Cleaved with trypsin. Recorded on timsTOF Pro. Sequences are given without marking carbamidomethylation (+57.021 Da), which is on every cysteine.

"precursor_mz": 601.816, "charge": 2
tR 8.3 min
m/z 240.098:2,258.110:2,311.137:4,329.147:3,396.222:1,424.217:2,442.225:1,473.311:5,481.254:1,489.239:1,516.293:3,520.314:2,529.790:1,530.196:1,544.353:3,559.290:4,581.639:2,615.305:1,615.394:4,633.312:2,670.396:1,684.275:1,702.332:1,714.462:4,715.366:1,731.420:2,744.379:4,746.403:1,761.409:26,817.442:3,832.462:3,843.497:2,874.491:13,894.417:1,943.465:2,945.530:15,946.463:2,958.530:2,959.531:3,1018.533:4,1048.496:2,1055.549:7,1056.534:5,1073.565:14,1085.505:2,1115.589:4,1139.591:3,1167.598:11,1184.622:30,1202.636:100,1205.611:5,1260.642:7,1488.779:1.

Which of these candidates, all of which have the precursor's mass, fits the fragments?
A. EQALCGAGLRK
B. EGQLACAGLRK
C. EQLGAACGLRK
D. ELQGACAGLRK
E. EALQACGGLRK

A
Matched fragment ions of the b and y series: 9 for A, 3 for B, 5 for C, 4 for D and 4 for E.

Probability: 0.99
Annotated peaks:
prec 1202.636
y7 761.409
y9 945.530
y8 874.491
b10 1056.534
y4 473.311
b3-H2O 311.137
y7-NH3 744.379
b3 329.147
y5 544.353
b2-H2O 240.098
b4-H2O 424.217
b2 258.110
b4 442.225